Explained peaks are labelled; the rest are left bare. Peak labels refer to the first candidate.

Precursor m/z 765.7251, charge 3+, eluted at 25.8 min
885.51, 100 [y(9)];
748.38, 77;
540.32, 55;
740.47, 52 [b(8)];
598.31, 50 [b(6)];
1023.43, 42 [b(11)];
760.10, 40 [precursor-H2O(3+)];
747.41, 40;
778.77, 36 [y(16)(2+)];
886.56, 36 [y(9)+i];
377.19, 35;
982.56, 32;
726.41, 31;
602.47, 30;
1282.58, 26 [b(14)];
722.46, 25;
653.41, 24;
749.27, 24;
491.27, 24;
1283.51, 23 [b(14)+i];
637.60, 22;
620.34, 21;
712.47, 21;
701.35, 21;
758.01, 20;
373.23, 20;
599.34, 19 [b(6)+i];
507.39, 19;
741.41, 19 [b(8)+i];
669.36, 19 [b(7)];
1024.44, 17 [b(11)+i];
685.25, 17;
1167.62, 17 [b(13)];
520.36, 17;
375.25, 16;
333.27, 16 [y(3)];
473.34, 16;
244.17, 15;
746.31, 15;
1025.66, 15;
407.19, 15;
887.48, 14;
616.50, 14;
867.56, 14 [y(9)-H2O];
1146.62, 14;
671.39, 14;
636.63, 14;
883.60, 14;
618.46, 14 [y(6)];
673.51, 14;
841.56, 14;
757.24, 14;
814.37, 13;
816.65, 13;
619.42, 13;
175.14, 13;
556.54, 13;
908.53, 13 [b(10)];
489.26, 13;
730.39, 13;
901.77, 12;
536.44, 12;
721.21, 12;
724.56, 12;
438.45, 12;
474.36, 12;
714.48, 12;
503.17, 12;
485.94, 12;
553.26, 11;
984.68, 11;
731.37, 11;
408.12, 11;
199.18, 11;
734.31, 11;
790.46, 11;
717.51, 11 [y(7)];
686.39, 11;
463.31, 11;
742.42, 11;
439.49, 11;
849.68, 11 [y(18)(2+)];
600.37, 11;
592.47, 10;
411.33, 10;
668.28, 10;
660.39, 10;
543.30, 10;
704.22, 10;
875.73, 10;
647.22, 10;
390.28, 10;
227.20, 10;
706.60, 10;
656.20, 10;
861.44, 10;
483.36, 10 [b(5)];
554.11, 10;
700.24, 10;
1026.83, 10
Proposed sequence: RPAGTN(deam)AAPADGSDKPAVAVDSVK (prob. 98%)
Monoisotopic mass: 2294.1503 Da | Backbone bonds with an ion: 12 of 23 | Residues whose order the peaks leave open: R1-T5, P9-A10, G12-S13, P16-A17, A19-D21, S22-K24

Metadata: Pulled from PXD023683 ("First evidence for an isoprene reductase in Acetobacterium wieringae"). Sample details: organism: enrichment culture (Acetobacterium wieringae and Comamonas sp.); material: cells; medium: H2/bicarbonate minimal medium; treatment: no isoprene; time: 10 days. Proteolysis was carried out with trypsin. Which instrument and fragmentation? Orbitrap Fusion Lumos and HCD. The fragment scans are low resolution (about ±0.5 m/z).